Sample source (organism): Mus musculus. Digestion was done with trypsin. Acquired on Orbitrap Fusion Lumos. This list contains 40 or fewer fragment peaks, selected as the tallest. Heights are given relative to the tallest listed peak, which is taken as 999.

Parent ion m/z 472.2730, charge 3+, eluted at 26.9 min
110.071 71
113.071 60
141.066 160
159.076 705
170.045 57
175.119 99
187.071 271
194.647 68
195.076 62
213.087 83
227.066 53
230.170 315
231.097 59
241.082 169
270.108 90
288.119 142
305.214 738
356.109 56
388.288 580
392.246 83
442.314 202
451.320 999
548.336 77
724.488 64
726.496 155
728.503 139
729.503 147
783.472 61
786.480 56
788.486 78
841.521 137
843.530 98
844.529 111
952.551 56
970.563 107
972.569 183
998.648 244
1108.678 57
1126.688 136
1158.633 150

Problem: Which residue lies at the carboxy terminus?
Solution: K, that is, lysine.

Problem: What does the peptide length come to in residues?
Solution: It has 7 residues.

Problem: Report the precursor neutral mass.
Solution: Neutral mass = 3 × (m/z − 1.00728) = 1413.797 Da.

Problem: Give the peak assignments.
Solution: 451.320 is y1; 442.314 is y2++; 998.648 is y3; 159.076 is b2; 288.119 is b3; 141.066 is b2-H2O; 270.108 is b3-H2O; 305.214 is intact tag

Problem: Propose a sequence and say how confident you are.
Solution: TGEEDK[TMTpro]K[TMTpro], probability 0.98

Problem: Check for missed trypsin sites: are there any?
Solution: Number missed: 1, directly after K6.

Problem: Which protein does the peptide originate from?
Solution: Small acidic protein (Smap, Q9R0P4), residues 69 to 75; it is shared, with other genes numbering 1.